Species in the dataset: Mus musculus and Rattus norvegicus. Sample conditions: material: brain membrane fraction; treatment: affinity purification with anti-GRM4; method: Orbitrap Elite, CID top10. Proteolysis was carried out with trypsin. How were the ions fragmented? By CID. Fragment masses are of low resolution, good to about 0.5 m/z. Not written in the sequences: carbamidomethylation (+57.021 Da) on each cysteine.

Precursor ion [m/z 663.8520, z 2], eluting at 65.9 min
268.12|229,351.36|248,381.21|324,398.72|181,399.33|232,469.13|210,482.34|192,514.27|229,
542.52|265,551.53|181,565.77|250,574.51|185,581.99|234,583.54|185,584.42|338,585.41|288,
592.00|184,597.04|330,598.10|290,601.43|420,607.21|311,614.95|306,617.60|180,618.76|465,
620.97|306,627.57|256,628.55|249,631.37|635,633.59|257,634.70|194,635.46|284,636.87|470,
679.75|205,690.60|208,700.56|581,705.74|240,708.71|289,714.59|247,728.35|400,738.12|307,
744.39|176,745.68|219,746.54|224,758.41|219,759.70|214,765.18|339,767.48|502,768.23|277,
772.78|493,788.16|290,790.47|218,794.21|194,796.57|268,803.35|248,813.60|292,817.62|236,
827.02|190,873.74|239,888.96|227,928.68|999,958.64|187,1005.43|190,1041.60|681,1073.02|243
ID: (fo)-EKLDLVSYFGK
Match confidence: fair, 75%
Close rivals: EK(fo)LDLVSYFGK (speculative, 10%)
These differ only in where the modification sits.
From protein: 2',3'-cyclic-nucleotide 3'-phosphodiesterase (Cnp, P13233)
Residues: 233-243
Neutral mass: 1325.689 Da
Peak assignments (best match): 351.36: y3, 399.33: b3, 514.27: y4 or b4, 601.43: y5, 627.57: b5, 700.56: y6, 796.57: b7-NH3 or y7-NH3, 813.60: y7 or b7, 928.68: y8, 958.64: b8-H2O, 1041.60: y9